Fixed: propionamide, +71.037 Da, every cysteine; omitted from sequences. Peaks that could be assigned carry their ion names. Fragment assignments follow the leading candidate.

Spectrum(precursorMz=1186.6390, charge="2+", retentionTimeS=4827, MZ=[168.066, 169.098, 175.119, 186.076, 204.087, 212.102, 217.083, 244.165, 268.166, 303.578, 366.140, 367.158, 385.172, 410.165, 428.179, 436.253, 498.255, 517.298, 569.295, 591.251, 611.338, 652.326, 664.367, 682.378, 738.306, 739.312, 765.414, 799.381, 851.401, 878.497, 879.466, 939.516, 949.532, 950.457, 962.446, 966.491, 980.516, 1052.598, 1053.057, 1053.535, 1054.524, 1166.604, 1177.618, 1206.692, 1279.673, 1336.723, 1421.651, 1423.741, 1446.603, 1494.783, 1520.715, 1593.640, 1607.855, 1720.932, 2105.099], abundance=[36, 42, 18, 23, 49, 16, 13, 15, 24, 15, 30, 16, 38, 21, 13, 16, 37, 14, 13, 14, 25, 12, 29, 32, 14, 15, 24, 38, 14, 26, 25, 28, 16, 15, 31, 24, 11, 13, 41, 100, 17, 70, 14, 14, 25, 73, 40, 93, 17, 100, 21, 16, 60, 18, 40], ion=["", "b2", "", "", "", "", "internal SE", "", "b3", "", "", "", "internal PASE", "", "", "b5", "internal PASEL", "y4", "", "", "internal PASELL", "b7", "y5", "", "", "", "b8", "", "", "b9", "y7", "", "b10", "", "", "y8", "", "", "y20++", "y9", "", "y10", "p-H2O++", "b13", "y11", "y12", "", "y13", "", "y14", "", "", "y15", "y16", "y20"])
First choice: APVPASELLASGILSSSQFEQLK, probability 0.99
PTMs: none
Mass error: -0.0 ppm
Bonds covered: 15 of 22
Protein match: Plectin (PLEC, A0A3Q1MRS3)
Stretches of unproven order: A1-P2, P4-A5, S6-E7, S17-Q18, E20-K23

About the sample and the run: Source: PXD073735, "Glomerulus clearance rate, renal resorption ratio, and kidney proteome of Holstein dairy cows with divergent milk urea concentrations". Sample from Bos taurus. The sample: strain: German Holstein; material: kidney cortex and medulla; medium: total mixed ration, 15% crude protein. The digestion used trypsin. The data come from Q Exactive HF.